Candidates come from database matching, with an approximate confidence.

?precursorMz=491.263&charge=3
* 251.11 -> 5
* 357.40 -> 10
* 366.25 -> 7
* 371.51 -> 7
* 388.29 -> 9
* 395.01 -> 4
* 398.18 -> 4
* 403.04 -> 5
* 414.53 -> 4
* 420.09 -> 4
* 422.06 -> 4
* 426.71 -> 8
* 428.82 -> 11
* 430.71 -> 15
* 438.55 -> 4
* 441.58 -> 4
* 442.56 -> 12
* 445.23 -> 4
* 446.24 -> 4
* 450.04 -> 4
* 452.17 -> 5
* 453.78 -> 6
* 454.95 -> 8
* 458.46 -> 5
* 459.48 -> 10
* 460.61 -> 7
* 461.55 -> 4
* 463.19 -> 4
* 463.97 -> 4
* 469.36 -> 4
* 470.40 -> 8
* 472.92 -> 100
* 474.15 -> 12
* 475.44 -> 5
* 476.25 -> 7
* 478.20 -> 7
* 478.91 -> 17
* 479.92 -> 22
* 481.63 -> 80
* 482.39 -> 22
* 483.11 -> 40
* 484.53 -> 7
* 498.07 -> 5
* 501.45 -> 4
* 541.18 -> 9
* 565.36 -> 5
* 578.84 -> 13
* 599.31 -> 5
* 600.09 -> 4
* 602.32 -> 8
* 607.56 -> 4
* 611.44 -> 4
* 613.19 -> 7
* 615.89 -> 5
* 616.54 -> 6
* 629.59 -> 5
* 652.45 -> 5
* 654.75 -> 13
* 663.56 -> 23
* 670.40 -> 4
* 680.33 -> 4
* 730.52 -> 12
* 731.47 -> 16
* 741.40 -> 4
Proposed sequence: IKEELGADNNIQK
Confidence: 99%
Alternative assignments: none
Elemental formula: C62H106N18O23; Backbone bonds with an ion: 6 of 12; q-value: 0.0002; Residues whose order the peaks leave open: I1-L5, I11-Q12
Peaks accounted for:
* 251.11 -> 5 = n/a
* 357.40 -> 10 = y6-H2O++
* 366.25 -> 7 = n/a
* 371.51 -> 7 = n/a
* 388.29 -> 9 = y3
* 395.01 -> 4 = n/a
* 398.18 -> 4 = n/a
* 403.04 -> 5 = n/a
* 414.53 -> 4 = n/a
* 420.09 -> 4 = n/a
* 422.06 -> 4 = n/a
* 426.71 -> 8 = n/a
* 428.82 -> 11 = b8++
* 430.71 -> 15 = y8++
* 438.55 -> 4 = n/a
* 441.58 -> 4 = n/a
* 442.56 -> 12 = n/a
* 445.23 -> 4 = n/a
* 446.24 -> 4 = n/a
* 450.04 -> 4 = n/a
* 452.17 -> 5 = n/a
* 453.78 -> 6 = n/a
* 454.95 -> 8 = n/a
* 458.46 -> 5 = n/a
* 459.48 -> 10 = n/a
* 460.61 -> 7 = n/a
* 461.55 -> 4 = n/a
* 463.19 -> 4 = n/a
* 463.97 -> 4 = n/a
* 469.36 -> 4 = n/a
* 470.40 -> 8 = n/a
* 472.92 -> 100 = n/a
* 474.15 -> 12 = n/a
* 475.44 -> 5 = n/a
* 476.25 -> 7 = n/a
* 478.20 -> 7 = n/a
* 478.91 -> 17 = n/a
* 479.92 -> 22 = n/a
* 481.63 -> 80 = n/a
* 482.39 -> 22 = n/a
* 483.11 -> 40 = b4-NH3
* 484.53 -> 7 = n/a
* 498.07 -> 5 = n/a
* 501.45 -> 4 = n/a
* 541.18 -> 9 = n/a
* 565.36 -> 5 = n/a
* 578.84 -> 13 = n/a
* 599.31 -> 5 = n/a
* 600.09 -> 4 = n/a
* 602.32 -> 8 = n/a
* 607.56 -> 4 = n/a
* 611.44 -> 4 = n/a
* 613.19 -> 7 = n/a
* 615.89 -> 5 = n/a
* 616.54 -> 6 = n/a
* 629.59 -> 5 = n/a
* 652.45 -> 5 = n/a
* 654.75 -> 13 = n/a
* 663.56 -> 23 = b12++
* 670.40 -> 4 = b6
* 680.33 -> 4 = n/a
* 730.52 -> 12 = n/a
* 731.47 -> 16 = y6
* 741.40 -> 4 = b7

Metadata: The study's record names Bathymodiolus thermophilus and Bathymodiolus azoricus. Sample conditions: material: gill tissue. Digestion protease: trypsin. Fragment m/z values are accurate only to about 0.5.